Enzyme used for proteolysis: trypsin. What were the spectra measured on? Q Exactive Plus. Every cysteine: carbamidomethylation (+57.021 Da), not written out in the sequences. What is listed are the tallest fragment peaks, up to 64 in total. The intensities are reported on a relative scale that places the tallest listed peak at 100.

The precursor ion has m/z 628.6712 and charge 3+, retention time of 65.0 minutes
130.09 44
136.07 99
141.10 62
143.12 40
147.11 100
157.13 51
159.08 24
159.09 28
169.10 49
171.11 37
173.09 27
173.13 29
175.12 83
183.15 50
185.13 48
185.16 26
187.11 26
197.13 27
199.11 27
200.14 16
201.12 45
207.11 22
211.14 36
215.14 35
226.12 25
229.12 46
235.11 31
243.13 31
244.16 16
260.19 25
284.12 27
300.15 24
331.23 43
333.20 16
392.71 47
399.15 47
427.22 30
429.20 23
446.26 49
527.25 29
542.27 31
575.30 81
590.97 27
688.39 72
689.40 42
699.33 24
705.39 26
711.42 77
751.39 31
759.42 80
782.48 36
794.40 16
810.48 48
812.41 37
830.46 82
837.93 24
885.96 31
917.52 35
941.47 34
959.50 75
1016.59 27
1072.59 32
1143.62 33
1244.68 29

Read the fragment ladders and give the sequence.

Converting the precursor at m/z 628.6712 (3+) to neutral mass gives 1882.992 Da.

Here is the y series, read from the C-terminus and starting from water plus a proton (19.018):
y1 147.11: +128.09 = K
y2 260.19: +113.08 = L/I
y3 331.23: +71.04 = A
y4 446.26: +115.03 = D
y5 575.30: +129.04 = E
y6 688.39: +113.09 = L/I
y7 759.42: +71.03 = A
y8 830.46: +71.04 = A
y9 959.50: +129.04 = E
y10 1072.59: +113.09 = L/I
y11 1143.62: +71.03 = A
y12 1244.68: +101.06 = T
Step from the final y ion to the whole peptide (MH+): 639.32 = residues not identified by this step

b series (read from the N-terminus; start 1.007, a proton):
b2 211.14: +210.13 = a gap, perhaps L/I + P
b 812.41: +601.27 = residues not identified by this step

The complement of y 1244.68 lies 429.19 from b 211.14: residues not identified by this step

The steps fix [210.13 Da][429.19 Da]TALEAALEDALK, where a mass stands for residues that they leave open. L is written for L/I.

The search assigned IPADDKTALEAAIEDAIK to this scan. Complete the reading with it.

IP accounts for the 210.13 gap (calc. 210.137).
ADDK accounts for the 429.19 gap (calc. 429.186).
Calculated mass 1882.989 Da; observed 1882.992 Da.

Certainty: near certain
Annotation:
147.11: y1 +K
260.19: y2 +I
331.23: y3 +A
446.26: y4 +D
575.30: y5 +E
688.39: y6 +I
759.42: y7 +A
830.46: y8 +A
959.50: y9 +E
1072.59: y10 +L
1143.62: y11 +A
1244.68: y12 +T
885.96: y17^2
211.14: b2 +IP
812.41: b8
130.09: y1-17
794.40: b8-18
183.15: a2
284.12: internal PAD
300.15: internal DAI
399.15: internal PADD
429.20: internal AIED
527.25: internal PADDK